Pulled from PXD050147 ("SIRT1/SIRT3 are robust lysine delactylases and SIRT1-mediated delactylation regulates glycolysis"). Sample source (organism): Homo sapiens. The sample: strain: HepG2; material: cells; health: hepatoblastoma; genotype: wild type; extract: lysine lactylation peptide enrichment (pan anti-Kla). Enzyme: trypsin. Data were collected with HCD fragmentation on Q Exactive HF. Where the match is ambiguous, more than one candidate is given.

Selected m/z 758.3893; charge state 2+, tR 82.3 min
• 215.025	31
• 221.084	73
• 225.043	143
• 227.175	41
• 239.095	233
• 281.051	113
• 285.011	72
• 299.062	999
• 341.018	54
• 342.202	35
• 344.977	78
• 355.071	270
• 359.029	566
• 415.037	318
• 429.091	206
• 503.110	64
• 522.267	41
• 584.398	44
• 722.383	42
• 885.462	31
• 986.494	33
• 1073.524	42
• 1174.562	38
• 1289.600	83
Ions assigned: 522.267 y4+; 722.383 y5+ +K(lac); 986.494 y7+ +TY; 1073.524 y8+ +S; 1289.600 y10+ +DT; 227.175 b2+ +LL; 342.202 b3+ +D
Sequence: LLDTSTYK(lac)EAFR [0.40]; or something unlisted [0.60]
Observed mass: 1514.764 Da